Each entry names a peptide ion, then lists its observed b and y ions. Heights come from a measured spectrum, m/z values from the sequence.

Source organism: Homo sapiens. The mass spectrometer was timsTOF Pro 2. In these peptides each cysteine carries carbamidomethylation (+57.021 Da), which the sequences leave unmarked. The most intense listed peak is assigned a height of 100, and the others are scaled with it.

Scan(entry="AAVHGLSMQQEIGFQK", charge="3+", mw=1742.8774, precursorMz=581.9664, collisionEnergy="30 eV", peaks={275.17: (52, "y2"), 361.20: (100, "y6(2+)"), 379.21: (24, "b4"), 422.24: (46, "y3"), 436.23: (50, "b5"), 448.23: (77, "b9(2+)"), 479.26: (69, "y4"), 549.31: (51, "b6"), 576.78: (75, "b11(2+)"), 592.35: (55, "y5"), 636.35: (48, "b7"), 721.39: (45, "y6"), 735.36: (74, "b14(2+)"), 767.39: (48, "b8"), 849.45: (43, "y7"), 895.45: (35, "b9"), 1023.50: (44, "b10")})

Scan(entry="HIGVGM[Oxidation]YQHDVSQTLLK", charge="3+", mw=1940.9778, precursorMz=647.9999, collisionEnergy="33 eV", peaks={251.15: (79, "b2"), 474.33: (52, "y4"), 520.79: (57, "y9(2+)"), 577.76: (51, "b10(2+)"), 627.29: (99, "b11(2+)"), 689.42: (39, "y6"), 734.84: (57, "b13(2+)"), 774.36: (55, "b7"), 785.36: (65, "b14(2+)"), 788.49: (51, "y7"), 817.91: (45, "y14(2+)"), 841.90: (63, "b15(2+)"), 846.42: (100, "y15(2+)"), 902.97: (51, "y16(2+)"), 903.51: (25, "y8"), 1040.57: (30, "y9")})

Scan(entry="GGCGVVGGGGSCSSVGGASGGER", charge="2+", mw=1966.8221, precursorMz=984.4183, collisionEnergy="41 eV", peaks={418.20: (78, "y4"), 431.17: (100, "b5"), 530.24: (66, "b6"), 690.32: (82, "y8"), 789.38: (6, "y9"), 845.36: (68, "b11"), 1463.60: (82, "b18")})

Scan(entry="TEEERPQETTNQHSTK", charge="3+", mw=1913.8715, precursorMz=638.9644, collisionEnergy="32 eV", peaks={335.19: (66, "y3"), 472.25: (50, "y4"), 635.80: (69, "y11(2+)"), 713.86: (50, "y12(2+)"), 742.34: (23, "b6"), 778.38: (29, "y13(2+)"), 815.40: (42, "y7"), 842.90: (100, "y14(2+)"), 884.89: (58, "b15(2+)"), 916.45: (18, "y8")})

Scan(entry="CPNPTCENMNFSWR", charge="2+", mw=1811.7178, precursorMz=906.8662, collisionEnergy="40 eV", peaks={258.09: (80, "b2"), 372.13: (91, "b3"), 448.23: (53, "y3"), 570.23: (45, "b5"), 595.30: (27, "y4"), 709.34: (100, "y5"), 859.31: (72, "b7"), 954.43: (61, "y7"), 1243.50: (68, "y9"), 1344.55: (36, "y10"), 1452.53: (71, "b12")})

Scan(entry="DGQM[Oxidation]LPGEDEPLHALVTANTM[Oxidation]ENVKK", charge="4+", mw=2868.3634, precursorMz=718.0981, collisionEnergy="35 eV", peaks={301.11: (100, "b3"), 448.15: (57, "b4"), 561.23: (17, "b5"), 576.29: (70, "y10(2+)"), 617.36: (47, "y5"), 682.37: (54, "y12(2+)"), 717.88: (5, "y13(2+)"), 764.40: (38, "y6"), 786.41: (33, "y14(2+)"), 865.44: (25, "y7"), 891.48: (70, "y16(2+)"), 979.49: (54, "y8"), 1050.52: (10, "y9"), 1151.57: (68, "y10"), 1155.08: (55, "y21(2+)")})